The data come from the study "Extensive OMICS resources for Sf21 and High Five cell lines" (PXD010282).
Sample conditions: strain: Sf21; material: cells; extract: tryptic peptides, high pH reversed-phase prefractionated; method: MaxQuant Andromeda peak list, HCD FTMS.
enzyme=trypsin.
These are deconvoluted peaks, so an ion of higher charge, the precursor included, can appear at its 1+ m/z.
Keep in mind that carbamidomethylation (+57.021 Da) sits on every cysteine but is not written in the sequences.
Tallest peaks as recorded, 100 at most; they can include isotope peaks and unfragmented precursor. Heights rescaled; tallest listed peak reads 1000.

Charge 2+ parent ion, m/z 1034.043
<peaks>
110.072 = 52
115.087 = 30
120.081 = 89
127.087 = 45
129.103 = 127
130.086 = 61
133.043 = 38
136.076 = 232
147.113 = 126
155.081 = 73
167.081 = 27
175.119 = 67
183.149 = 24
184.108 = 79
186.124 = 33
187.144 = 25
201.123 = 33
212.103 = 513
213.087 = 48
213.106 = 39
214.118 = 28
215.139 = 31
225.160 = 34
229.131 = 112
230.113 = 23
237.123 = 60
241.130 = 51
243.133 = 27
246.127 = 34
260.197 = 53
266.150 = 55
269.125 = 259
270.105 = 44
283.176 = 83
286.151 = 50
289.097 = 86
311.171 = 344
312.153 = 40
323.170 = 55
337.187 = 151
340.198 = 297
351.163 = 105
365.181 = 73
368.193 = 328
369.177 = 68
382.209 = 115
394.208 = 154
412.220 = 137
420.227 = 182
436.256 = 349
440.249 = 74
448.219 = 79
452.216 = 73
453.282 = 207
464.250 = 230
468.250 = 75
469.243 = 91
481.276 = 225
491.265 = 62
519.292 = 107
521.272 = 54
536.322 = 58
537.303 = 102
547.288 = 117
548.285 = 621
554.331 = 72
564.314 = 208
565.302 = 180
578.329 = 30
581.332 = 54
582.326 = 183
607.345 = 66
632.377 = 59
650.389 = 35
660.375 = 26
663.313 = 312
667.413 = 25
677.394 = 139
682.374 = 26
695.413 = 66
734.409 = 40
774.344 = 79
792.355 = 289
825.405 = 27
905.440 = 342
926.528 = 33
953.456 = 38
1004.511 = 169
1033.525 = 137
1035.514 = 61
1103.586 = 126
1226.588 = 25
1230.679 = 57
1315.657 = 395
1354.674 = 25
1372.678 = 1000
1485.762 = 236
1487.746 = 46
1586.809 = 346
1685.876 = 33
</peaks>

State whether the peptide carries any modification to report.
No, there is none to report.

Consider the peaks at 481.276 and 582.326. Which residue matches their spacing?
A gap of 101.050 fits threonine (T), residue mass 101.048.

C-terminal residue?
K, lysine.

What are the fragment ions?
127.087: internal GP-CO, 129.103: y1-H2O+, 130.086: y1-NH3+, 133.043: imm C(cam), 147.113: y1+, 155.081: internal GP, 184.108: internal PN-CO, 186.124: internal NV-CO, 187.144: internal TI-CO, 201.123: internal VT, 212.103: internal PN, 213.087: internal PD, 213.106: internal PN isotope, 214.118: internal NV, 215.139: internal TI, 243.133: internal IE, 260.197: y2+, 269.125: internal GPN, 289.097: internal GAC, 311.171: internal PNV, 312.153: internal PDV, 365.181: b4-NH3+, 368.193: internal GPNV, 369.177: internal GPDV, 382.209: b4+, 412.220: internal PNVT, 420.227: y3+, 453.282: a5+, 464.250: b5-NH3+, 481.276: b5+, 491.265: y4+, 548.285: y5+, 554.331: a6+, 564.314: b6-H2O+, 565.302: b6-NH3+, 582.326: b6+, 663.313: y6+, 667.413: a7+, 677.394: b7-H2O+, 695.413: b7+, 774.344: y7-H2O+, 792.355: y7+, 905.440: y8+, 1004.511: y9+, 1103.586: y10+, 1315.657: y12+, 1354.674: y13-H2O+, 1372.678: y13+, 1485.762: y14+, 1586.809: y15+, 1685.876: y16+

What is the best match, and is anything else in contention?
IGPNVTIGPDVVIEDGACIK
How sure: very strong

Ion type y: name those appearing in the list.
y1, y2, y3, y4, y5, y6, y7, y8, y9, y10, y12, y13, y14, y15 and y16.